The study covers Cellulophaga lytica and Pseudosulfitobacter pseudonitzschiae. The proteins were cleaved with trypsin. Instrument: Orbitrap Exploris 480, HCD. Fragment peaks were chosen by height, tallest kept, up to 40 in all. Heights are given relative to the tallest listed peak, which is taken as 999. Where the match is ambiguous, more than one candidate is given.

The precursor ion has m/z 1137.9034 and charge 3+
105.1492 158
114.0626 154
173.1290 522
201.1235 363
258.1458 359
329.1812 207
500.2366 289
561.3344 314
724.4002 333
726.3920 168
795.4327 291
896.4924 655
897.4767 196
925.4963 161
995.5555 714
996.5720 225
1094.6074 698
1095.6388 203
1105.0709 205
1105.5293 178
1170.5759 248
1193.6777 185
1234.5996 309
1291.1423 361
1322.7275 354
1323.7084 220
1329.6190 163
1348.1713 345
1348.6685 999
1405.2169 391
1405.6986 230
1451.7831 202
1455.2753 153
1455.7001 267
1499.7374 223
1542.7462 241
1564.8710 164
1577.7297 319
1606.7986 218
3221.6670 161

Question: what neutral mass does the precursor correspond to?
3410.688 Da = 3 × (m/z − 1.00728).

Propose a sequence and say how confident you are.
TVGASSTINLQMEEDAEALEEVVVTAYGTQKK
Confidence: 0.99

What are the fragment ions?
m/z 173.1290: a2
m/z 201.1235: b2
m/z 258.1458: b3
m/z 329.1812: b4
m/z 561.3344: y5
m/z 724.4002: y6
m/z 726.3920: y13(2+)
m/z 795.4327: y7
m/z 896.4924: y8
m/z 995.5555: y9
m/z 1094.6074: y10
m/z 1170.5759: y21(2+)
m/z 1193.6777: y11
m/z 1234.5996: y22(2+)
m/z 1291.1423: y23(2+)
m/z 1322.7275: y12
m/z 1348.1713: y24(2+)
m/z 1348.6685: y24(2+) 13C
m/z 1451.7831: y13
m/z 1564.8710: y14